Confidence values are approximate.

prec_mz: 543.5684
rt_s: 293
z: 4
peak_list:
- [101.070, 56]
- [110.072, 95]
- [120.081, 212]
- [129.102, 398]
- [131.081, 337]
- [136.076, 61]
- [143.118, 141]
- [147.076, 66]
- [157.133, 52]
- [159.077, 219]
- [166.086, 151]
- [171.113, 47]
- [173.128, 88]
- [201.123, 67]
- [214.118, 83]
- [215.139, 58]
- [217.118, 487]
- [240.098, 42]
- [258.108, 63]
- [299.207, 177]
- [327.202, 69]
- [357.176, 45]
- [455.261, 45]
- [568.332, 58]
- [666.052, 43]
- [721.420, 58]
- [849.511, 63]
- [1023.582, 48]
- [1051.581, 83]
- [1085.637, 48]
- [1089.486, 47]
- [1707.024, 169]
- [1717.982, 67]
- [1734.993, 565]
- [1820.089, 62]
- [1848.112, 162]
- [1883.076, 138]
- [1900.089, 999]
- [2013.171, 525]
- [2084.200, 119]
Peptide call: SALPRWKQQNIKKEKGLF (0.90)
Monoisotopic mass: 2170.2375 Da
Mass error: +3.2 ppm
Share of listed intensity explained: 52%
Bonds covered: 6 of 17
Source protein: Villin-1 (Vil1, Q62468)
Residues: 810-827
Species: Mus musculus
Order not fixed by the main ion series: P4-I11, K13-L17
Fragment assignments:
mz,ion
1900.089,y15+
2013.171,y16+
131.081,a2+
159.077,b2+
120.081,immonium F
299.207,int(KGL)
166.086,y1+
143.118,int(GL-CO)
1883.076,y15-NH3+
2084.200,y17+
849.511,y7+
721.420,y6+
568.332,int(PRWK)
101.070,immonium Q
171.113,int(GL)

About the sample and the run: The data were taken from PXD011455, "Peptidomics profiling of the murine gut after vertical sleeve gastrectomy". The origin of the sample is Mus musculus. Sample details: extract: 80% acetonitrile supernatant, HLB solid phase extraction, reduced and alkylated peptides. The peptides were measured without protease digestion. Acquisition was done on Q Exactive.